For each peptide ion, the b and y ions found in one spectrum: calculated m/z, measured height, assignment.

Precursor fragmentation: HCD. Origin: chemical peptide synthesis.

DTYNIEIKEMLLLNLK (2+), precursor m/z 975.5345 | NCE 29
147.113 <30> [y1]
217.082 <18> [b2]
260.197 <38> [y2]
374.240 <59> [y3]
380.145 <16> [b3]
487.324 <51> [y4]
494.188 <91> [b4]
551.339 <4> [y9 2+]
600.408 <29> [y5]
607.272 <57> [b5]
675.834 <10> [b11 2+]
713.492 <18> [y6]
728.944 <14> [y12 2+]
732.376 <12> [b12 2+]
736.315 <42> [b6]
785.965 <30> [y13 2+]
844.532 <29> [y7]
849.399 <19> [b7]
867.497 <26> [y14 2+]
902.482 <10> [b15 2+]
918.021 <24> [y15 2+]
973.575 <58> [y8]
1101.670 <78> [y9]
1106.536 <16> [b9]
1214.754 <56> [y10]
1237.577 <15> [b10]
1343.797 <100> [y11]
1350.661 <18> [b11]
1456.881 <16> [y12]
1463.745 <13> [b12]
1570.924 <11> [y13]
1576.829 <5> [b13]
1690.872 <7> [b14]
1803.956 <4> [b15]

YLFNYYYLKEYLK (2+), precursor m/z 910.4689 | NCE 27
147.113 <18> [y1]
260.197 <14> [y2]
277.155 <69> [b2]
423.260 <14> [y3]
424.223 <10> [b3]
538.266 <14> [b4]
552.303 <18> [y4]
560.308 <2> [y8 2+]
641.840 <6> [y9 2+]
680.398 <19> [y5]
698.861 <20> [y10 2+]
701.329 <16> [b5]
772.395 <100> [y11 2+]
793.482 <16> [y6]
828.937 <30> [y12 2+]
864.393 <8> [b6]
956.545 <39> [y7]
1027.456 <3> [b7]
1119.609 <60> [y8]
1140.540 <4> [b8]
1268.635 <2> [b9]
1282.672 <33> [y9]
1396.715 <38> [y10]
1397.678 <30> [b10]
1543.783 <39> [y11]
1560.741 <7> [b11]
1656.867 <1> [y12]

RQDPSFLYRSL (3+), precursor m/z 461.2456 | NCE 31
132.102 <9> [y1]
375.235 <10> [y3]
400.194 <69> [b3]
497.247 <15> [b4]
538.298 <100> [y4]
584.279 <37> [b5]
651.382 <68> [y5]
731.347 <29> [b6]
798.451 <28> [y6]

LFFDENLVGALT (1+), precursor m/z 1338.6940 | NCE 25
261.160 <4> [b2]
523.255 <5> [b4]
652.298 <10> [b5]
687.404 <6> [y7]
766.341 <31> [b6]
879.425 <83> [b7]
978.493 <87> [b8]
1035.515 <27> [b9]
1078.542 <11> [y10]
1106.552 <100> [b10]
1219.636 <89> [b11]

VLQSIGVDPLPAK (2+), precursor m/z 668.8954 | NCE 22
147.113 <2> [y1]
213.160 <16> [b2]
218.150 <1> [y2]
315.203 <30> [y3]
320.687 <1> [y6 2+]
341.218 <23> [b3]
398.732 <1> [y8 2+]
428.250 <13> [b4]
455.274 <1> [y9 2+]
498.790 <1> [y10 2+]
525.340 <23> [y5]
541.334 <17> [b5]
562.819 <41> [y11 2+]
598.356 <4> [b6]
619.361 <7> [y12 2+]
640.366 <20> [y6]
697.424 <5> [b7]
739.435 <10> [y7]
796.456 <100> [y8]
812.451 <4> [b8]
909.540 <13> [y9]
996.572 <32> [y10]
1022.588 <7> [b10]
1119.641 <1> [b11]
1124.631 <11> [y11]
1190.678 <1> [b12]
1237.715 <1> [y12]

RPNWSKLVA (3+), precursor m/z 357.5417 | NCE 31
254.161 <100> [b2]
368.204 <51> [b3]
430.302 <9> [y4]
441.751 <23> [b7 2+]
517.334 <11> [y5]
554.283 <12> [b4]
641.315 <57> [b5]
769.410 <34> [b6]

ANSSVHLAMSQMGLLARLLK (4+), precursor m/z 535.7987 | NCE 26
147.113 <8> [y1]
186.087 <17> [b2]
260.197 <2> [y2]
357.255 <4> [y6 2+]
410.585 <2> [y11 3+]
442.308 <9> [y8 2+]
507.828 <16> [y9 2+]
561.325 <12> [y15 3+]
571.858 <6> [y10 2+]
594.348 <13> [y16 3+]
600.419 <4> [y5]
615.374 <22> [y11 2+]
623.358 <16> [y17 3+]
652.369 <100> [y18 3+]
680.894 <15> [y12 2+]
690.383 <42> [y19 3+]
713.503 <5> [y6]
716.412 <16> [y13 2+]
772.954 <11> [y14 2+]
841.484 <8> [y15 2+]
883.609 <6> [y8]

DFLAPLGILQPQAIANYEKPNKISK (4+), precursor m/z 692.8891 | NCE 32
147.113 <11> [y1]
159.113 <3> [y4 3+]
197.127 <4> [y5 3+]
234.145 <11> [y2]
263.103 <71> [b2]
376.187 <49> [b3]
447.224 <16> [b4]
567.649 <18> [y15 3+]
646.354 <13> [y11 2+]
686.420 <22> [y6]
714.382 <13> [b7]
738.414 <16> [y13 2+]
774.778 <24> [y21 3+]
798.457 <6> [y22 3+]
802.444 <6> [y14 2+]
814.515 <10> [y7]
827.466 <11> [b8]
850.970 <100> [y15 2+]
914.999 <18> [y16 2+]
971.541 <19> [y17 2+]
1028.083 <6> [y18 2+]
1056.594 <18> [y19 2+]
1220.663 <8> [y10]
1291.700 <7> [y11]

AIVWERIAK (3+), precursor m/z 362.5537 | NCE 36
147.113 <21> [y1]
185.128 <21> [b2]
218.150 <14> [y2]
308.692 <1> [y5 2+]
331.234 <7> [y3]
401.732 <11> [y6 2+]
451.266 <3> [y7 2+]
470.274 <6> [b8 2+]
470.276 <6> [b4]
487.335 <26> [y4]
616.378 <83> [y5]
755.420 <3> [b6]
802.457 <100> [y6]
901.525 <5> [y7]

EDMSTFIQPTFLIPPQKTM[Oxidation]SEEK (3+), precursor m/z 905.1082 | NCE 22
245.077 <19> [b2]
376.117 <12> [b3]
463.149 <13> [b4]
564.197 <9> [b5]
595.790 <22> [y10 2+]
711.265 <15> [b6]
868.408 <12> [y7]
881.458 <87> [y15 2+]
945.487 <99> [y16 2+]
952.408 <10> [b8]
1002.030 <100> [y17 2+]
1075.564 <71> [y18 2+]
1126.088 <35> [y19 2+]
1169.604 <29> [y20 2+]
1190.572 <9> [y10]
1235.124 <7> [y21 2+]

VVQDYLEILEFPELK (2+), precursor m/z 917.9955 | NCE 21
147.113 <12> [y1]
199.144 <16> [b2]
260.197 <9> [y2]
327.203 <21> [b3]
389.239 <3> [y3]
442.230 <17> [b4]
486.292 <100> [y4]
605.293 <25> [b5]
633.361 <59> [y5]
697.384 <1> [y11 2+]
718.377 <28> [b6]
762.403 <60> [y6]
818.927 <47> [y13 2+]
847.420 <26> [b7]
868.461 <3> [y14 2+]
875.487 <63> [y7]
960.504 <36> [b8]
988.571 <35> [y8]
1073.588 <25> [b9]
1117.614 <46> [y9]
1202.630 <23> [b10]
1230.698 <34> [y10]
1349.699 <19> [b11]
1393.761 <11> [y11]
1446.751 <1> [b12]
1508.788 <21> [y12]
1636.847 <8> [y13]
1688.878 <2> [b14]

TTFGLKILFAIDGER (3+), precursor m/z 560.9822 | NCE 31
203.103 <37> [b2]
295.151 <8> [y5 2+]
304.162 <2> [y2]
330.669 <1> [y6 2+]
361.183 <75> [y3]
404.203 <3> [y7 2+]
407.193 <4> [b4]
476.210 <100> [y4]
511.308 <1> [b9 2+]
520.277 <7> [b5]
581.335 <14> [y10 2+]
589.294 <71> [y5]
637.877 <4> [y11 2+]
648.372 <6> [b6]
660.331 <72> [y6]
666.388 <10> [y12 2+]
739.922 <54> [y13 2+]
761.456 <23> [b7]
790.446 <6> [y14 2+]
807.400 <58> [y7]
874.540 <16> [b8]
920.484 <38> [y8]
1021.608 <6> [b9]
1033.568 <24> [y9]
1092.645 <10> [b10]
1161.663 <3> [y10]